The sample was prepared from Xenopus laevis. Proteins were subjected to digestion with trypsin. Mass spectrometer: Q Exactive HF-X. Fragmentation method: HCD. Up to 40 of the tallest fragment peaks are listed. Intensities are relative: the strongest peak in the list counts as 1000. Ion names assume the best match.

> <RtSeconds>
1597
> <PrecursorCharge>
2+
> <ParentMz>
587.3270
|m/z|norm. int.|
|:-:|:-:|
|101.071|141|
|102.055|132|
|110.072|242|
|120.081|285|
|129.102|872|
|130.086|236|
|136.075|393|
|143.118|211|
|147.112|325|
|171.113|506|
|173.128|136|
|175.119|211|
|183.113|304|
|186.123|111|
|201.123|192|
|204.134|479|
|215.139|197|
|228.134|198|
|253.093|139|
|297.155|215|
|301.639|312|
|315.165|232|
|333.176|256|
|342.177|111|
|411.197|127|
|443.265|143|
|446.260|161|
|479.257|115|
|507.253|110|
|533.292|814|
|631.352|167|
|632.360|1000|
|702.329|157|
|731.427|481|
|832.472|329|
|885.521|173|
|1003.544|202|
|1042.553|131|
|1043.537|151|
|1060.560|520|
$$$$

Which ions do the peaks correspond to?
102.055: imm E
129.102: y1-H2O
130.086: y1-NH3
143.118: a2
147.112: y1
171.113: b2
173.128: TV-CO internal
183.113: TV-H2O internal
186.123: y2-H2O
201.123: TV internal
204.134: y2
228.134: b3
315.165: y3-H2O
333.176: y3
342.177: b4
446.260: y4
533.292: y5
632.360: y6
731.427: y7
832.472: y8
1003.544: y10
1042.553: y11-H2O
1043.537: y11-NH3
1060.560: y11

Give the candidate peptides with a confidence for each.
LGGNTVVSLEGK (99%)

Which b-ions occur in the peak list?
b2, b3 and b4.

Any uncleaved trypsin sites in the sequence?
No missed sites.